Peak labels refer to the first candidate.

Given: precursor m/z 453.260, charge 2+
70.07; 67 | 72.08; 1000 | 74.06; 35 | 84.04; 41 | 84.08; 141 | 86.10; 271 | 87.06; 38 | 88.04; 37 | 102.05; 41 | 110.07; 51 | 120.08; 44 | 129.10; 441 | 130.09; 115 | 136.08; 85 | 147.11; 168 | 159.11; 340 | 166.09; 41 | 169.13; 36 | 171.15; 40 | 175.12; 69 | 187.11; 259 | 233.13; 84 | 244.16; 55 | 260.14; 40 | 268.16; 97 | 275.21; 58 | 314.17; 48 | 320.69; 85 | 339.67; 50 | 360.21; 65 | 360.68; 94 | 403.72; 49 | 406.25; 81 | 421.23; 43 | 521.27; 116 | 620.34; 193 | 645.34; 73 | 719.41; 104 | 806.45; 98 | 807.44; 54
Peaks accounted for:
ion	m/z
y_1 +K	147.11
y_2 +K	275.21
y_3 +M	406.25
y_4 +D	521.27
y_5 +V	620.34
y_6 +V	719.41
y_6++	360.21
y_7 +S	806.45
y_7++	403.72
b_2 +VS	187.11
y_1-H2O	129.10
y_1-NH3	130.09
b_3-H2O	268.16
a_2	159.11
internal MK	260.14
internal VVD	314.17
immonium V	72.08
immonium K-NH3	84.08
immonium D	88.04
Match: VSVVDMKK [0.99]
Modified residues: none
Chemical formula: C39H72N10O12S
Intensity explained: 71%
Bond coverage: 7 of 7
Source protein: Cytoplasmic aconitate hydratase (A0A7M7TAC9)
Location: 383-390
Observed mass: 904.505 Da
Residues whose order the peaks leave open: none

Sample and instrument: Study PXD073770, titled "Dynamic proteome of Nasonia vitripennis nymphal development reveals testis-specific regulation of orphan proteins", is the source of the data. Taxonomy: Nasonia vitripennis. The peptides come from proteins digested with trypsin. Data acquired on Q Exactive HF.